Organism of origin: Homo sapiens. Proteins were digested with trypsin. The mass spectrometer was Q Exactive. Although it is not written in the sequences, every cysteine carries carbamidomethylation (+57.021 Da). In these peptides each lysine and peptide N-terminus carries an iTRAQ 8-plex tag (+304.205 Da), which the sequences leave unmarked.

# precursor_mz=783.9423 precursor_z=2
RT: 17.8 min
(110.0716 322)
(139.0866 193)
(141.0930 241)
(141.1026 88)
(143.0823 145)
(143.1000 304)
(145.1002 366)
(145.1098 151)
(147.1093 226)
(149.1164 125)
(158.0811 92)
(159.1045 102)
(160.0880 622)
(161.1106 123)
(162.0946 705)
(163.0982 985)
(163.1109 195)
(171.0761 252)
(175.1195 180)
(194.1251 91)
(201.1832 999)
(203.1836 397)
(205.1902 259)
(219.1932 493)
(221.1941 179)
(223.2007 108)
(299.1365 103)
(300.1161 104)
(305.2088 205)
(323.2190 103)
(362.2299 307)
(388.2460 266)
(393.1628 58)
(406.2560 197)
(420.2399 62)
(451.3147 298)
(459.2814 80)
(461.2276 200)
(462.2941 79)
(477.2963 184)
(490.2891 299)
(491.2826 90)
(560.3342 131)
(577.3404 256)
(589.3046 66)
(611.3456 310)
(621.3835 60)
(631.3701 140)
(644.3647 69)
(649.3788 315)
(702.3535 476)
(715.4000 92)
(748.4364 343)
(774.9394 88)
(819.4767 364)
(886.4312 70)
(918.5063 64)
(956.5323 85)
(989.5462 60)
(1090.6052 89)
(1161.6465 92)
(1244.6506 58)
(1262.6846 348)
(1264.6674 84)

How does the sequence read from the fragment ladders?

The uncharged mass of the precursor at m/z 783.9423 (2+) is 1565.870 Da.

From a start of water plus a proton (19.018), the y ions read from the C-terminal end:
y1 451.3147: +432.2969 = K(+304.21)
y2 611.3456: +160.0309 = C(+57.02)
y 918.5063: +307.1607 = a gap (residues unknown)
y 989.5462: +71.0399 = A
y 1090.6052: +101.0590 = T
y 1161.6465: +71.0413 = A
Gap between the last y ion and the whole peptide (MH+): 405.23 = T with the terminal +304.21

Beginning at a proton (1.007), read the b ions from the N-terminus:
b1 406.2560: +405.2487 = T with the terminal +304.21
b2 477.2963: +71.0403 = A
b4 649.3788: +172.0825 = perhaps A + T (order unknown)
b5 748.4364: +99.0576 = V
b6 819.4767: +71.0403 = A
b7 956.5323: +137.0556 = H
Final b -> MH+ less water: 592.33 = perhaps C(+57.02) + K(+304.21) (order unknown)

The peptide TATAVAHCK is the match, with a theoretical mass of 1565.881 Da.

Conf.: very strong
Fragment ions:
110.0716	H immonium
305.2088	cleaved tag
406.2560	b1
451.3147	y1
459.2814	b2-H2O
477.2963	b2
560.3342	b3-H2O
611.3456	y2
621.3835	a4
631.3701	b4-H2O
649.3788	b4
748.4364	b5
774.9394	precursor-H2O^2+
819.4767	b6
918.5063	y5
956.5323	b7
989.5462	y6
1090.6052	y7
1161.6465	y8